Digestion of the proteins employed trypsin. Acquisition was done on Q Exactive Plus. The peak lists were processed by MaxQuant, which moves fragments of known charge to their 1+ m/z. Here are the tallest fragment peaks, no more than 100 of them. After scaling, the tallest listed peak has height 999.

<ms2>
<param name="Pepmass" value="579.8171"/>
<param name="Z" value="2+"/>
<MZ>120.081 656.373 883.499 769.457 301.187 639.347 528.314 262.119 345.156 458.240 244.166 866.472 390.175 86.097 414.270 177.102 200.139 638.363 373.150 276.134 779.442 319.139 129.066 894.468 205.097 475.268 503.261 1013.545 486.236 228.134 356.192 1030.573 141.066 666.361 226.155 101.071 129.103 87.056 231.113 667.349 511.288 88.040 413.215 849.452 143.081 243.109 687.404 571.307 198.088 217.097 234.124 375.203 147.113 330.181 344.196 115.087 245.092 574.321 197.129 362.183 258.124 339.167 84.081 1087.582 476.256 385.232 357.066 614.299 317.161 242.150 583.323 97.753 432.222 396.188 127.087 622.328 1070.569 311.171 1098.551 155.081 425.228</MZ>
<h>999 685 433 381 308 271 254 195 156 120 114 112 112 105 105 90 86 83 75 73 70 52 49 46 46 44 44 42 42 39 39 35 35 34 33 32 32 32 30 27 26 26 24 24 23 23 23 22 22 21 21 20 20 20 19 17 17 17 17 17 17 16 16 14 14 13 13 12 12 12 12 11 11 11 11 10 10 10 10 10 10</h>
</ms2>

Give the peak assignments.
y1 +K 147.113, y2 +P 244.166, y3 +G 301.187, y4 +L 414.270, y5 +N 528.314, y6 +Q 656.373, y7 +I 769.457, y7²⁺ 385.232, y8 +N 883.499, y9 +F 1030.573, y10 +G 1087.582, b2 +AG 129.066, b3 +F 276.134, b4 +N 390.175, b5 +I 503.261, y1-H2O 129.103, y2-H2O 226.155, y5-NH3 511.288, y6-NH3 639.347, y8-NH3 866.472, y9-NH3 1013.545, y10-NH3 1070.569, b3-H2O 258.124, b4-NH3 373.150, b5-NH3 486.236, b6-NH3 614.299, a2 101.071, a4 362.183, a5 475.268, precursor-NH3²⁺ 571.307, GP-CO internal 127.087, GP internal 155.081, GF-CO internal 177.102, NI-CO internal 200.139, GF internal 205.097, NI internal 228.134, FN-CO internal 234.124, IQ internal 242.150, QN internal 243.109, FN internal 262.119, GFN internal 319.139, NIQ internal 356.192, FNI internal 375.203, QNLG internal 413.215, GFNI internal 432.222, Imm-K-NH3 84.081, Imm-L/I 86.097, Imm-N 87.056, Imm-F 120.081

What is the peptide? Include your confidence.
1) AGFNIQNLGPK, 99%

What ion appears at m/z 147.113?
The peak at m/z 147.113 is the ion y1, which here means the last residue (K), charge 1+.

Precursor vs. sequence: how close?
Theory gives m/z 579.8169; the error is then +0.3 ppm.

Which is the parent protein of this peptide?
Type IX secretion system protein PorV domain-containing protein (SAMN05444388_101379, A0A1M5GEL9), residues 204 to 214; number of other genes with the same peptide: 1.

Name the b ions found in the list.
b2, b3, b4 and b5.